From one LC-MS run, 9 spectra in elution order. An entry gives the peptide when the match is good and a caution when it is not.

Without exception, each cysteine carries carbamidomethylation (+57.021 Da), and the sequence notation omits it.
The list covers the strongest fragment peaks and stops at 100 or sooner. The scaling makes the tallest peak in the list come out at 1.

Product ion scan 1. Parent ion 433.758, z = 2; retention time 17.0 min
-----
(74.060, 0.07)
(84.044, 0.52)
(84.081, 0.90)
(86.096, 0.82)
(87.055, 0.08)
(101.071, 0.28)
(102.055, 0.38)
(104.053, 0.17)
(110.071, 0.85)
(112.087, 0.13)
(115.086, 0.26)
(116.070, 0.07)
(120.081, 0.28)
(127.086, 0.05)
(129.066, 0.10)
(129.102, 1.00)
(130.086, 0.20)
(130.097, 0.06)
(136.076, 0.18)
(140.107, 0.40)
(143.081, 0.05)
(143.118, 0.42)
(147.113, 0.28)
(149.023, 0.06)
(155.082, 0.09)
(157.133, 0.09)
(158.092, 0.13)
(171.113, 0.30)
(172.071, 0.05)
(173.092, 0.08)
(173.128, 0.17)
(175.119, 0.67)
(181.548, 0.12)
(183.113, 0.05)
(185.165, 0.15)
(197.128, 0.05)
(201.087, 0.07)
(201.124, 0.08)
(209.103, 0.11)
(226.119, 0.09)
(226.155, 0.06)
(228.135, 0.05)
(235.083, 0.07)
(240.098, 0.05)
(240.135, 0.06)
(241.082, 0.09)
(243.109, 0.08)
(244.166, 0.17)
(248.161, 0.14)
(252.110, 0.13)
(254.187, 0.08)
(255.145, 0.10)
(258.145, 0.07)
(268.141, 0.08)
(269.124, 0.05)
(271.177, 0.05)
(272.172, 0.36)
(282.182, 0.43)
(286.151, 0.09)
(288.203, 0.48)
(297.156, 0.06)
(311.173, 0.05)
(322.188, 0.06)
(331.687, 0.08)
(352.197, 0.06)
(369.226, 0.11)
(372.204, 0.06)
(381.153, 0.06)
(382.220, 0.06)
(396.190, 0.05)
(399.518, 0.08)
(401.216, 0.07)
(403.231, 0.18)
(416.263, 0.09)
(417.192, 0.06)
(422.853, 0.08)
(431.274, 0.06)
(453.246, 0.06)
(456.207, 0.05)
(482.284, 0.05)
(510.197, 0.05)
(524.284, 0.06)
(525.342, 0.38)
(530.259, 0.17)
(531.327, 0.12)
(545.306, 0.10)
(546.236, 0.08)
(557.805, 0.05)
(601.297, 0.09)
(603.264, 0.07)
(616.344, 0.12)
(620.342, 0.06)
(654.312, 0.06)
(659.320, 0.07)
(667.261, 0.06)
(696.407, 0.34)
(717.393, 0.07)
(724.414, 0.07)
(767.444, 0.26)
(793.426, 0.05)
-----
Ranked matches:
- VAGNPK[Propionyl]PK (90%)
Ions assigned: 84.081 (imm K-NH3), 87.055 (imm N), 129.102 (y1-H2O), 130.086 (y1-NH3), 143.118 (a2), 147.113 (y1), 171.113 (b2), 226.155 (y2-H2O), 228.135 (b3), 244.166 (y2), 352.197 (b7-NH3²⁺), 525.342 (y4), 696.407 (y6), 767.444 (y7)

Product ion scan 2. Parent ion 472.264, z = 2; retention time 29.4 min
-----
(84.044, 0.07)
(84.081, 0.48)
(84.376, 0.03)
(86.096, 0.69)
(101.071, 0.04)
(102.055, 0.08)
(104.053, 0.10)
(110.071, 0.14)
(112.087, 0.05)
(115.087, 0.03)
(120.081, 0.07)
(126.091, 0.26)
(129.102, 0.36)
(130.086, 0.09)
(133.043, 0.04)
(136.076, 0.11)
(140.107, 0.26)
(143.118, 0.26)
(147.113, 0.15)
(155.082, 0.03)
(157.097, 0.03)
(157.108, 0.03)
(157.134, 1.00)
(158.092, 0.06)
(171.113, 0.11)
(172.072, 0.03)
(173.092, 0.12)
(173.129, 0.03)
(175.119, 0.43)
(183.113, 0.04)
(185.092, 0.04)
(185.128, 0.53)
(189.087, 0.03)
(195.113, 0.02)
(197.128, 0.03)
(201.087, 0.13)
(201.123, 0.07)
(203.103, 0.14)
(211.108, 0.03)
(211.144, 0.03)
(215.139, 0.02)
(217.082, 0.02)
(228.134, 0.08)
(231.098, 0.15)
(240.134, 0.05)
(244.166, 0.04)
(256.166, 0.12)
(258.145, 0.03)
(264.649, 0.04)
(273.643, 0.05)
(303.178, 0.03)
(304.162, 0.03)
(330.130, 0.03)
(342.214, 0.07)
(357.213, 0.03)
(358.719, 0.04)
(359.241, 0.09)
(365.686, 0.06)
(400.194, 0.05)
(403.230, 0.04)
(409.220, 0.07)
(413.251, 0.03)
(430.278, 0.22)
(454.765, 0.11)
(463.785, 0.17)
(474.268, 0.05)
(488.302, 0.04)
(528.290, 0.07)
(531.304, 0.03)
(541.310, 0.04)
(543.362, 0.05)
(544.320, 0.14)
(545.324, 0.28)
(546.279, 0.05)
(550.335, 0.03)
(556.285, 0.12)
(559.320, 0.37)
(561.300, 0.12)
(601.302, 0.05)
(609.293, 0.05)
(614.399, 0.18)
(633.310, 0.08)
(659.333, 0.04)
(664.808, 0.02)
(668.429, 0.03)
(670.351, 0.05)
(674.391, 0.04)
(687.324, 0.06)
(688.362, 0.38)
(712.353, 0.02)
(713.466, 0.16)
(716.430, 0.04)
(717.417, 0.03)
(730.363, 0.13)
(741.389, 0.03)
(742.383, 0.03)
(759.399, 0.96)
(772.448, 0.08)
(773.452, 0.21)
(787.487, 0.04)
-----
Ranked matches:
- ALAEEAK[Propionyl]R (90%)
Ions assigned: 84.044 (imm E-H2O), 86.096 (imm L/I), 102.055 (imm E), 112.087 (imm R-NH3), 157.108 (y1-H2O), 157.134 (a2), 158.092 (y1-NH3), 173.092 (int(AE-CO)), 175.119 (y1), 185.128 (b2), 201.087 (int(AE)), 256.166 (b3), 330.130 (int(AEE)), 342.214 (y2-NH3), 359.241 (y2), 413.251 (y3-NH3), 430.278 (y3), 541.310 (y4-H2O), 559.320 (y4), 670.351 (y5-H2O), 688.362 (y5), 741.389 (y6-H2O), 759.399 (y6)

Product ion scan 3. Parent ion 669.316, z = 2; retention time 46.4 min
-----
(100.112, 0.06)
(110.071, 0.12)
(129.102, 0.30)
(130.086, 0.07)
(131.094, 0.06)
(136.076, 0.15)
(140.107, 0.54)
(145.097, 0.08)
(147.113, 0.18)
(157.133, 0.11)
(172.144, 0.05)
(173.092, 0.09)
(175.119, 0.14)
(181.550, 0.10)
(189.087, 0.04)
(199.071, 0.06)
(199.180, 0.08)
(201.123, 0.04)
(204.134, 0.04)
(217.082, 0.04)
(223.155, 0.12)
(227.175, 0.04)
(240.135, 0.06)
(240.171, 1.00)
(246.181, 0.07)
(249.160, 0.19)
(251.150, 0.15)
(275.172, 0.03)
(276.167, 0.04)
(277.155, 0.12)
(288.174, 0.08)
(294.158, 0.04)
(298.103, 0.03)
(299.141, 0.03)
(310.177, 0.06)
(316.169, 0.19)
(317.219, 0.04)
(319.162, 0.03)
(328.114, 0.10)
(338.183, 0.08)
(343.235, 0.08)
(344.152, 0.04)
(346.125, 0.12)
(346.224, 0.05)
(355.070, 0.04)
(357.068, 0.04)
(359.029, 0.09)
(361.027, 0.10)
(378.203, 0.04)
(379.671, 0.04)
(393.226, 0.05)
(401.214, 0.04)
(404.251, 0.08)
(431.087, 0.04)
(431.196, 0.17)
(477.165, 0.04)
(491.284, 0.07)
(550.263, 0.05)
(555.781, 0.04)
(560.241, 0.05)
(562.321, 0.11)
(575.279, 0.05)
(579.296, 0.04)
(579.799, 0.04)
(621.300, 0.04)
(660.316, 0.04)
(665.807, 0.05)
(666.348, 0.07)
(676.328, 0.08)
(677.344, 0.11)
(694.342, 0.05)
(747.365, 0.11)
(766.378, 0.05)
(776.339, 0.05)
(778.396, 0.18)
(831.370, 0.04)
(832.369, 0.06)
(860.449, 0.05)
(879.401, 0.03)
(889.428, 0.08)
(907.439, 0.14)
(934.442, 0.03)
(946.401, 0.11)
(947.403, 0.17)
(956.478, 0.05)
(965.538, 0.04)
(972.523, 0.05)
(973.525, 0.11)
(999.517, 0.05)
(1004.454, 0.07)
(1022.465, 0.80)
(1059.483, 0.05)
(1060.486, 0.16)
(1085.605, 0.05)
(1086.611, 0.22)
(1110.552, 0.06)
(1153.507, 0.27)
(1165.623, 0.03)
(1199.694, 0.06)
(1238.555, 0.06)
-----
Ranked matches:
- K[Propionyl]MDETDASSAVK (90%)
Ions assigned: 129.102 (y1-H2O), 130.086 (y1-NH3), 147.113 (y1), 157.133 (a1), 246.181 (y2), 288.174 (a2), 299.141 (b2-NH3), 316.169 (b2), 317.219 (y3), 328.114 (int(DET-H2O)), 346.125 (int(DET)), 404.251 (y4), 431.196 (b3), 477.165 (int(MDET)), 491.284 (y5), 560.241 (b4), 562.321 (y6), 660.316 (prec-H2O²⁺), 677.344 (y7), 778.396 (y8), 889.428 (y9-H2O), 907.439 (y9), 1004.454 (y10-H2O), 1022.465 (y10), 1153.507 (y11)

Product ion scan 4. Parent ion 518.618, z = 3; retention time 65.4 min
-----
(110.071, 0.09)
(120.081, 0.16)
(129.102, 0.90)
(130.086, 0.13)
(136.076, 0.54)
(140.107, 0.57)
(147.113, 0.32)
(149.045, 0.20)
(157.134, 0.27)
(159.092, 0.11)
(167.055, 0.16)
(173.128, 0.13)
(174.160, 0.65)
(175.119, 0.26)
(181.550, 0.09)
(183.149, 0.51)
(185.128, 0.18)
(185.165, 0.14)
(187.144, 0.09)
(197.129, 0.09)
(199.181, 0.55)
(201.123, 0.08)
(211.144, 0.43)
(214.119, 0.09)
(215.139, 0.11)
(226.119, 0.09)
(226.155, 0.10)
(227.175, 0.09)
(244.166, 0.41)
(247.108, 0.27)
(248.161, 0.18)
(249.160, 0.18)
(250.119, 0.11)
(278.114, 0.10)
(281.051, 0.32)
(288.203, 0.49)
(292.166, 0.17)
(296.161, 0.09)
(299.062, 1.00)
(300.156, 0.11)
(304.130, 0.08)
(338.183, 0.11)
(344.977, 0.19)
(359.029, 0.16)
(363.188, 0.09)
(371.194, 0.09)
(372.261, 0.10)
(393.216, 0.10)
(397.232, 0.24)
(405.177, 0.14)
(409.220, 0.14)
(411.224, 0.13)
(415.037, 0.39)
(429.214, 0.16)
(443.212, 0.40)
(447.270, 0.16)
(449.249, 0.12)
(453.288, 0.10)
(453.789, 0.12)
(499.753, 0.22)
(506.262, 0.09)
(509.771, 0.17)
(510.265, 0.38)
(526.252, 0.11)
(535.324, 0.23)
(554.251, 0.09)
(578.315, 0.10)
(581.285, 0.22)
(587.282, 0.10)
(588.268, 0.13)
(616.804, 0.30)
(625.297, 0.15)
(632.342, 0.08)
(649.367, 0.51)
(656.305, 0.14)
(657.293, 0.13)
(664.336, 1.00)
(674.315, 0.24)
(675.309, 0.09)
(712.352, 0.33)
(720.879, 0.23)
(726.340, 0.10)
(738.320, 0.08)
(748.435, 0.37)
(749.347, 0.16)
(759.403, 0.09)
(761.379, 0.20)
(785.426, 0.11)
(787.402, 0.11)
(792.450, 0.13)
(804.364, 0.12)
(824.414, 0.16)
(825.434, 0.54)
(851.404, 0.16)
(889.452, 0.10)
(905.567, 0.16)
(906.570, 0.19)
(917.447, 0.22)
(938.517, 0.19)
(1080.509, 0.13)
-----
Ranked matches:
- QYEK[Propionyl]SIVNYKPK via the M+1 peak (90%)
Ions assigned: 129.102 (y1-H2O), 130.086 (y1-NH3), 136.076 (imm Y), 147.113 (y1), 226.155 (y2-H2O), 244.166 (y2), 372.261 (y3), 535.324 (y4), 587.282 (b4-H2O), 588.268 (b4-NH3), 632.342 (y5-NH3), 649.367 (y5), 674.315 (b5-H2O), 748.435 (y6), 787.402 (b6-H2O)

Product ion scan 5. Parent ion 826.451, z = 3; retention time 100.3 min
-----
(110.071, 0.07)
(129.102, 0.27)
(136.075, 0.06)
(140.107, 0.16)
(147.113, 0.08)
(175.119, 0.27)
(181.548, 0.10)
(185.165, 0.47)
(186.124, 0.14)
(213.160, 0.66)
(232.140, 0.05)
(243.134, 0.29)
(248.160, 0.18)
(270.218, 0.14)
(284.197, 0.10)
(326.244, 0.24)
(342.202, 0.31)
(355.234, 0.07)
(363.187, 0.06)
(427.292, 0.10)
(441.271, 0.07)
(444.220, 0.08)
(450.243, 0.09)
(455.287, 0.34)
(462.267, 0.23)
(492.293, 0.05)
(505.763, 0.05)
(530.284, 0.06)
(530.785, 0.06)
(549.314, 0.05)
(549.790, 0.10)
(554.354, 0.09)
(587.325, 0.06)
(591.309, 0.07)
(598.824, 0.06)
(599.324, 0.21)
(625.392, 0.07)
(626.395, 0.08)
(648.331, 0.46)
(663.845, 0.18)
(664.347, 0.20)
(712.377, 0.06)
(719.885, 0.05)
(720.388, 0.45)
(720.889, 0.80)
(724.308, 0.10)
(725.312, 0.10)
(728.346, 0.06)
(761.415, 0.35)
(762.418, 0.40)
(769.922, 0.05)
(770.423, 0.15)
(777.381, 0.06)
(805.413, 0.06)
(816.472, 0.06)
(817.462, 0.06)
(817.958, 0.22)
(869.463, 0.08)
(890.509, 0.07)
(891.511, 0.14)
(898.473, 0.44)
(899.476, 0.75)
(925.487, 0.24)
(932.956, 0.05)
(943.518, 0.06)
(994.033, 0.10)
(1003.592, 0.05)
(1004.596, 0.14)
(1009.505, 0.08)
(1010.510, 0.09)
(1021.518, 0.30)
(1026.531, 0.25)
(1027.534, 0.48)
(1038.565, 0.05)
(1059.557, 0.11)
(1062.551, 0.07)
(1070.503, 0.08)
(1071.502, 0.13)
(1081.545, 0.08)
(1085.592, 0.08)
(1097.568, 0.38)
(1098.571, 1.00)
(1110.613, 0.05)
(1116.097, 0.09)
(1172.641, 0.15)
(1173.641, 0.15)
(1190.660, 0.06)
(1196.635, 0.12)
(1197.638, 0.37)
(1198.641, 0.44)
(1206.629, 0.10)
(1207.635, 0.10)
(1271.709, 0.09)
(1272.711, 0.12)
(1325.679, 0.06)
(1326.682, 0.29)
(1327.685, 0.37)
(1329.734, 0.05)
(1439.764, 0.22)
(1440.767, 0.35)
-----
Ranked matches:
- VK[Propionyl]AHGPGLEGGLVGKPAEFTIDTK (40%)
Ions assigned: 110.071 (imm H), 129.102 (y1-H2O), 147.113 (y1), 248.160 (y2), 284.197 (b2), 355.234 (b3), 363.187 (y3), 492.293 (b4), 530.284 (b11²⁺), 530.785 (b11²⁺ 13C), 549.314 (b5), 816.472 (b8), 1021.518 (y9), 1059.557 (b11), 1097.568 (y22²⁺), 1172.641 (b12), 1173.641 (b12 13C), 1206.629 (y11), 1207.635 (y11 13C), 1271.709 (b13), 1272.711 (b13 13C)

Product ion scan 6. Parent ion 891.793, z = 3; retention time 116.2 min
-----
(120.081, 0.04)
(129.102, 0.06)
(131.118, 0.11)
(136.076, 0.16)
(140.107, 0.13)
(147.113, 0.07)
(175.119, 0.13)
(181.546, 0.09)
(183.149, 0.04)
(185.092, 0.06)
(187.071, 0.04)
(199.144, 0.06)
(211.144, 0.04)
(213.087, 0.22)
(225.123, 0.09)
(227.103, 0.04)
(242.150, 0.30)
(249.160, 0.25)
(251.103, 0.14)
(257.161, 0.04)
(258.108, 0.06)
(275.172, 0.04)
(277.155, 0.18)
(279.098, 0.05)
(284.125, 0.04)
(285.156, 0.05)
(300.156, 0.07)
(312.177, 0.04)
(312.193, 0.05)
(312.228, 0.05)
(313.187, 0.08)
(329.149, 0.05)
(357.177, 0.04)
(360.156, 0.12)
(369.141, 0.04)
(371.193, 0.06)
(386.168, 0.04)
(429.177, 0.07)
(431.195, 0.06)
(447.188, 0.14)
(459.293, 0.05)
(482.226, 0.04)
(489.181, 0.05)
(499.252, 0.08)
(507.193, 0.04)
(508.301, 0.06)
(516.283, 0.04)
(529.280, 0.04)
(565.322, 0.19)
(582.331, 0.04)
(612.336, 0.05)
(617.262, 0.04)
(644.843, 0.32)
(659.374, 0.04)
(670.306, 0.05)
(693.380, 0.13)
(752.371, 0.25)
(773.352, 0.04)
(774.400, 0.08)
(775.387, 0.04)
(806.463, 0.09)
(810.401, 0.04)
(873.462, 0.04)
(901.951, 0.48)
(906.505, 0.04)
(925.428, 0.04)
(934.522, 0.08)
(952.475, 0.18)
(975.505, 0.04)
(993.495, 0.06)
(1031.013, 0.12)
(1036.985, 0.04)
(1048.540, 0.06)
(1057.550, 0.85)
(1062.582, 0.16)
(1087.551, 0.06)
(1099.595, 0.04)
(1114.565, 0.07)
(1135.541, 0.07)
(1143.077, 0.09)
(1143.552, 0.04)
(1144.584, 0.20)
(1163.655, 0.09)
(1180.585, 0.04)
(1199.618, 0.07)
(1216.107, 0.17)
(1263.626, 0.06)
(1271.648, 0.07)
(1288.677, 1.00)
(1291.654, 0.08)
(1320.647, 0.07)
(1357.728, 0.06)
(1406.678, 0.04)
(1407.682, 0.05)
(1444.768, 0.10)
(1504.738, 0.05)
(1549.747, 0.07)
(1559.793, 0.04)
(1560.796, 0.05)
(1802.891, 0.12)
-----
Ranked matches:
- IQAGEIGEMK[Propionyl]DGVPEGAQLQGPVHR via the M+1 peak (90%)
Ions assigned: 175.119 (y1), 225.123 (b2-NH3), 242.150 (b2), 258.108 (int(AGE)), 284.125 (int(PEG)), 300.156 (int(GEI)), 312.177 (y2), 313.187 (b3), 357.177 (int(K[Propionyl]DG)), 371.193 (int(AGEI)), 386.168 (int(QAGE)), 431.195 (int(MK[Propionyl]D)), 482.226 (b5-NH3), 499.252 (b5), 508.301 (y4), 565.322 (y5), 612.336 (b6), 644.843 (y12²⁺), 693.380 (y6), 806.463 (y7), 925.428 (b18-NH3²⁺), 934.522 (y8), 993.495 (y18-H2O²⁺), 1031.013 (y19²⁺), 1062.582 (y10), 1087.551 (y20²⁺), 1143.077 (y21-H2O²⁺), 1180.585 (y22²⁺), 1216.107 (y23²⁺), 1271.648 (y12-NH3), 1288.677 (y12), 1444.768 (y14), 1559.793 (y15), 1560.796 (y15 13C)

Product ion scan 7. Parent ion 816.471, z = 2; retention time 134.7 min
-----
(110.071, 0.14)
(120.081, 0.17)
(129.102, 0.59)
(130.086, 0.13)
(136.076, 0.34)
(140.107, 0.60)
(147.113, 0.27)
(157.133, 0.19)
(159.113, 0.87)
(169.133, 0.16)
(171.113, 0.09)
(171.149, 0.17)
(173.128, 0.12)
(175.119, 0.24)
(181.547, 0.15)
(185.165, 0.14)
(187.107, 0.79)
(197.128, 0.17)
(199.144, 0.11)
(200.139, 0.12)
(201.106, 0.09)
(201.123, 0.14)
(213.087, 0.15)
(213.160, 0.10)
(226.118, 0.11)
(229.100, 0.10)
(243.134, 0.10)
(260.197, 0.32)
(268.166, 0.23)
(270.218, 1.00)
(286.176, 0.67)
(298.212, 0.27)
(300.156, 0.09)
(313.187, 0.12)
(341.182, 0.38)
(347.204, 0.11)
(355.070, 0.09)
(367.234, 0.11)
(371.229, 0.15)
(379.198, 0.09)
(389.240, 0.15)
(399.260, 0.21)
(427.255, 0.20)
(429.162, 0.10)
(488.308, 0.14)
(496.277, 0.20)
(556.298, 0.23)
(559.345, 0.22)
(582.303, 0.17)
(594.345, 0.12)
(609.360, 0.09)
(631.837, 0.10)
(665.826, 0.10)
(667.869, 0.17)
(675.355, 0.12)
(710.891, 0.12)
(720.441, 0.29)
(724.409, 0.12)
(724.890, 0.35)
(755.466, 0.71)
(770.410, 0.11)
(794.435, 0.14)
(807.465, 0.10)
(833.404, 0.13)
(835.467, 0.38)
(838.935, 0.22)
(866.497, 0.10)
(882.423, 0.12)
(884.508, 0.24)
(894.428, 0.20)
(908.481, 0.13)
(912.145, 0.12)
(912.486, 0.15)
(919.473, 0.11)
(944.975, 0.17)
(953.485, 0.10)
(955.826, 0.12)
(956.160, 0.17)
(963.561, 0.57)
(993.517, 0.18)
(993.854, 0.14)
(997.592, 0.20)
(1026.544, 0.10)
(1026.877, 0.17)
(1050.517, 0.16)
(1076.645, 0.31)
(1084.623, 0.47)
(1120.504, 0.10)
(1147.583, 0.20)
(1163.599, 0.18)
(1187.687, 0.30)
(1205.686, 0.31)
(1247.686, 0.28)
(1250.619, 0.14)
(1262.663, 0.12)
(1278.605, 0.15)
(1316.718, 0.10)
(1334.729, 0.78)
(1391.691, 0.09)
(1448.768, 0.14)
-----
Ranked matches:
- K[Propionyl]IEEIKDFLLTAR (90%)
Ions assigned: 120.081 (imm F), 157.133 (a1), 175.119 (y1), 268.166 (int(LTA-H2O)), 270.218 (a2), 286.176 (int(LTA)), 298.212 (b2), 347.204 (y3), 371.229 (int(EIK)), 399.260 (a3), 427.255 (b3), 556.298 (b4), 594.345 (y10-H2O²⁺), 667.869 (y11²⁺), 720.441 (y6), 724.409 (y12²⁺), 807.465 (prec-H2O²⁺), 835.467 (y7), 963.561 (y8), 1076.645 (y9), 1187.687 (y10-H2O), 1205.686 (y10), 1316.718 (y11-H2O), 1334.729 (y11)

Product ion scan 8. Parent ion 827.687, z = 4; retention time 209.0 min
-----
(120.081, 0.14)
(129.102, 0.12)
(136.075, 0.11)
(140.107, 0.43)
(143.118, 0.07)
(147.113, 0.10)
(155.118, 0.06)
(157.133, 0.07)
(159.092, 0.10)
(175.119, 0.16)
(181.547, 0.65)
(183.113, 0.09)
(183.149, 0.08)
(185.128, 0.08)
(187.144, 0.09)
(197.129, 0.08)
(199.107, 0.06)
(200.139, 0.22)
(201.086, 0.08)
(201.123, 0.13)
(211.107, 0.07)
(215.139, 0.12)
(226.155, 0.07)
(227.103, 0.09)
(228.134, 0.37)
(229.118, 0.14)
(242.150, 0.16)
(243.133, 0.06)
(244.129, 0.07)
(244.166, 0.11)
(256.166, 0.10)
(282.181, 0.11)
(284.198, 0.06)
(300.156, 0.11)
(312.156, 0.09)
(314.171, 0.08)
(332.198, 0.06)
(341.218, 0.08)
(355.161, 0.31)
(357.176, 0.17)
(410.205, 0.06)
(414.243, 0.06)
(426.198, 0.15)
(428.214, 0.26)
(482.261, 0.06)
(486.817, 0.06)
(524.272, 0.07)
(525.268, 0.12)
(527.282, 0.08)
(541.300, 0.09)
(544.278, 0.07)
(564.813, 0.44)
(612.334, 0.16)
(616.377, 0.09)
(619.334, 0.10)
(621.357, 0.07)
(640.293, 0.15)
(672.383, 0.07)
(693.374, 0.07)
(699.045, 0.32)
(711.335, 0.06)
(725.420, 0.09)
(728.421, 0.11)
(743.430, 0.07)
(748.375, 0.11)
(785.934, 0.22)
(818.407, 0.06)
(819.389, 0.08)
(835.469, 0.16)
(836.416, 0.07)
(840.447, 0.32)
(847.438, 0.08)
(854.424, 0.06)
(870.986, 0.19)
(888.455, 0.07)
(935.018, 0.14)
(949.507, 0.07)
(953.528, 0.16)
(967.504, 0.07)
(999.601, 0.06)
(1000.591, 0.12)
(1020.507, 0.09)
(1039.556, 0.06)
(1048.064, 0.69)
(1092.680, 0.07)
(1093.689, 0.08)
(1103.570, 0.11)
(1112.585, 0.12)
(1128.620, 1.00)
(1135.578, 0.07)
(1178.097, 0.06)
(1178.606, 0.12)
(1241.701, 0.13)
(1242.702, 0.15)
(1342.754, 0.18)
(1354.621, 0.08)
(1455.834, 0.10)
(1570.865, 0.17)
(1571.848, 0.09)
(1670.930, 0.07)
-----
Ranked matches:
- NLEALALDLMEPEQAVDLTLPK[Propionyl]VEAMNKR (85%)
Ions assigned: 157.133 (int(AL-CO)), 175.119 (y1), 185.128 (int(AL)), 187.144 (int(LT-CO)), 197.129 (int(LT-H2O)), 199.107 (int(EP-CO)), 200.139 (a2), 201.086 (int(EA)), 201.123 (int(LD-CO)), 211.107 (b2-NH3), 215.139 (int(LT)), 227.103 (int(EP)), 228.134 (b2), 229.118 (int(LD)), 243.133 (int(LE)), 256.166 (int(ALA)), 282.181 (int(PK[Propionyl])), 284.198 (int(K[Propionyl]V)), 300.156 (int(ALD)), 314.171 (int(LEA)), 355.161 (int(PEQ)), 357.176 (b3), 410.205 (b4-H2O), 426.198 (int(PEQA)), 428.214 (b4), 524.272 (b5-NH3), 525.268 (int(PEQAV)), 541.300 (b5), 564.813 (y9²⁺), 612.334 (b6), 619.334 (y5), 621.357 (y10²⁺), 640.293 (int(PEQAVD)), 699.045 (y18³⁺), 725.420 (b7), 728.421 (y12²⁺), 748.375 (y6), 785.934 (y13²⁺), 835.469 (y14²⁺), 840.447 (b8), 847.438 (y7), 870.986 (y15²⁺), 935.018 (y16²⁺), 953.528 (b9), 1039.556 (y18-NH3²⁺), 1048.064 (y18²⁺), 1103.570 (y19-H2O²⁺), 1112.585 (y19²⁺), 1128.620 (y9), 1178.097 (y20²⁺), 1178.606 (y20²⁺ 13C), 1241.701 (y10), 1242.702 (y10 13C), 1342.754 (y11), 1455.834 (y12), 1570.865 (y13)

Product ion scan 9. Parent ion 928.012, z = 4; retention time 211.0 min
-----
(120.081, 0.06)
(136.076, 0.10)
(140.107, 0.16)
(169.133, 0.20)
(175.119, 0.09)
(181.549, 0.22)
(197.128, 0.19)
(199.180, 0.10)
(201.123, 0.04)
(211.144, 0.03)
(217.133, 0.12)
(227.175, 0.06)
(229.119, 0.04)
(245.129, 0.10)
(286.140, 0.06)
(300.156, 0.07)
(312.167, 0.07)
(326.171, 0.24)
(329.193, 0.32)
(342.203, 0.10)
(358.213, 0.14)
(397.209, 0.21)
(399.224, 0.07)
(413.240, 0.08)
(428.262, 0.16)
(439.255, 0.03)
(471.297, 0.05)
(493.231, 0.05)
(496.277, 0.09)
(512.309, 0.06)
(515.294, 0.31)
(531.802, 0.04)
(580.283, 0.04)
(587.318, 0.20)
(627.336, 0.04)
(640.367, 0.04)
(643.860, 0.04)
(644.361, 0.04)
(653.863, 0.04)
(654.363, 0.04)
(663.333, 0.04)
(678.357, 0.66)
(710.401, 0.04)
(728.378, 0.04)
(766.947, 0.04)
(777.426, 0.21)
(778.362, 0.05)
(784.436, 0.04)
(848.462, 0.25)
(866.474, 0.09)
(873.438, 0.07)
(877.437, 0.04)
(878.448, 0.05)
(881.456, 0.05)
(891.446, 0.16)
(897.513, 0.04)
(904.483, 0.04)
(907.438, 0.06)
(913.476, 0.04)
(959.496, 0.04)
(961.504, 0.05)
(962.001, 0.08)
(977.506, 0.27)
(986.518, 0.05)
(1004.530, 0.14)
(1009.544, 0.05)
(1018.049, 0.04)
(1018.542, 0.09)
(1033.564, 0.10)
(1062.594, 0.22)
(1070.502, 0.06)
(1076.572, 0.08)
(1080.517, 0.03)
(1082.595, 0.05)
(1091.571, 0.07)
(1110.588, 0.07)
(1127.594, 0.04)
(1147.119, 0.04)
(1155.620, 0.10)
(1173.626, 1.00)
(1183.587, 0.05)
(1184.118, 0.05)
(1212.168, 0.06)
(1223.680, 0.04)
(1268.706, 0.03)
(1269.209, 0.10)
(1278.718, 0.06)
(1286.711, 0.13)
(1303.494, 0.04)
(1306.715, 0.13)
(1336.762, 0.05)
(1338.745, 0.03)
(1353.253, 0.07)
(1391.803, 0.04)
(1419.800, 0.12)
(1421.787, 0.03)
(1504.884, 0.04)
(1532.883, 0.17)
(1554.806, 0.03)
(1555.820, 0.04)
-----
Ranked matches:
- LLDAVDTYIPVPARDLEK[Propionyl]PFLLPVEAVYSVPGR (70%)
Ions assigned: 120.081 (imm F), 136.076 (imm Y), 169.133 (int(PV-CO)), 175.119 (y1), 197.128 (int(PV)), 199.180 (a2), 201.123 (int(LD-CO)), 211.144 (int(IP)), 217.133 (int(PF-CO)), 227.175 (b2), 229.119 (int(LD)), 245.129 (int(PF)), 286.140 (int(DAV)), 300.156 (int(LDA)), 312.167 (y3-NH3), 326.171 (int(PVE)), 329.193 (y3), 342.203 (b3), 358.213 (int(PFL)), 397.209 (int(PVEA)), 399.224 (int(LDAV)), 413.240 (b4), 428.262 (y4), 439.255 (int(LPVE)), 471.297 (int(PFLL)), 493.231 (int(DTYI)), 496.277 (int(PVEAV)), 512.309 (b5), 515.294 (y5), 587.318 (y11²⁺), 627.336 (b6), 643.860 (y12²⁺), 644.361 (y12²⁺ 13C), 678.357 (y6), 728.378 (b7), 777.426 (y7), 848.462 (y8), 873.438 (b8-H2O), 891.446 (b8), 959.496 (y9-H2O), 977.506 (y9), 986.518 (b9-H2O), 1004.530 (b9), 1033.564 (b18²⁺), 1076.572 (y10), 1147.119 (b20-NH3²⁺), 1155.620 (b20²⁺), 1173.626 (y11), 1212.168 (b21²⁺), 1268.706 (b22²⁺), 1286.711 (y12), 1353.253 (y24²⁺)

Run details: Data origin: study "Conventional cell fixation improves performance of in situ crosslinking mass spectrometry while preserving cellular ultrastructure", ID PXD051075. Species listed for the study: Escherichia coli and Homo sapiens. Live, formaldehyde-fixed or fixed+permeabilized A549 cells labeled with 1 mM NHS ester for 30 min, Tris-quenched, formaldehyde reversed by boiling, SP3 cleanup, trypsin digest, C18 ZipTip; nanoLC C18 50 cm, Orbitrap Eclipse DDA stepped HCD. Proteins were digested with trypsin. The measurements used Orbitrap Eclipse as the mass spectrometer and HCD for fragmentation.